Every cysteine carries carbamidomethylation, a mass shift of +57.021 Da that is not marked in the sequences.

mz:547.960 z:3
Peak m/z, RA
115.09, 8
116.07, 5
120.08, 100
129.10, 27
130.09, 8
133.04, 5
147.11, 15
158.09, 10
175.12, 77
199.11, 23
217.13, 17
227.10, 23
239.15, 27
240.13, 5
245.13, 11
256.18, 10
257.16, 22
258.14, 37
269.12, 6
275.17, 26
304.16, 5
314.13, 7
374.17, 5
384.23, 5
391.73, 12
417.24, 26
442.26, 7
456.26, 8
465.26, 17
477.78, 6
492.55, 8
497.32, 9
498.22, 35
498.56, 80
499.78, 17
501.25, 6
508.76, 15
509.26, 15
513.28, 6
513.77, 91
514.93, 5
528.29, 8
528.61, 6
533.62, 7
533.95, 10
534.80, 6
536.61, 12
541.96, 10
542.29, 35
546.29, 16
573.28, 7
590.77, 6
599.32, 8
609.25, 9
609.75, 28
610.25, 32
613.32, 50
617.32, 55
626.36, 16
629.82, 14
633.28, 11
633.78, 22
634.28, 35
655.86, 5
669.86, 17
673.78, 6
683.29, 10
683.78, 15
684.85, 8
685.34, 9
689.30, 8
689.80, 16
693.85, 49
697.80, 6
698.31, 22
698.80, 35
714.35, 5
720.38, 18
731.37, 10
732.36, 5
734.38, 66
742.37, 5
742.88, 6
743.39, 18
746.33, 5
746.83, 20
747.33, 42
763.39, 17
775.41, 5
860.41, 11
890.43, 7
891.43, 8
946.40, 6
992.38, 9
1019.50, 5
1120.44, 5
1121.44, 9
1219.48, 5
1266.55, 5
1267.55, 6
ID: VRQLERENAELER (99%)
Modifications: none; Observed mass: 1640.858 Da; Order not shown by the fragments: none
Fragment annotation:
y1: 175.12
y2: 304.16
y3: 417.24
y4: 546.29
y5: 617.32
y6: 731.37
y7: 860.41
y8 2+: 508.76
y9 2+: 573.28
y10 2+: 629.82
y11 2+: 693.85
y12 3+: 514.93
b2: 256.18
b3: 384.23
b4: 497.32
b5: 626.36
b6 2+: 391.73
b7 2+: 456.26
b8 2+: 513.28
b10 2+: 613.32
b11 2+: 669.86
b12 2+: 734.38
y1-NH3: 158.09
y5-H2O: 599.32
y6-NH3: 714.35
y11-H2O 2+: 684.85
y11-NH3 2+: 685.34
y12-NH3 2+: 763.39
b2-NH3: 239.15
b2-NH3 2+: 120.08
parent-H2O 3+: 541.96
parent-NH3 3+: 542.29
y8 2+ isotope: 509.26

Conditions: Species listed for the study: Homo sapiens and Mus musculus. Enzyme used for proteolysis: trypsin. Instrument | Q Exactive.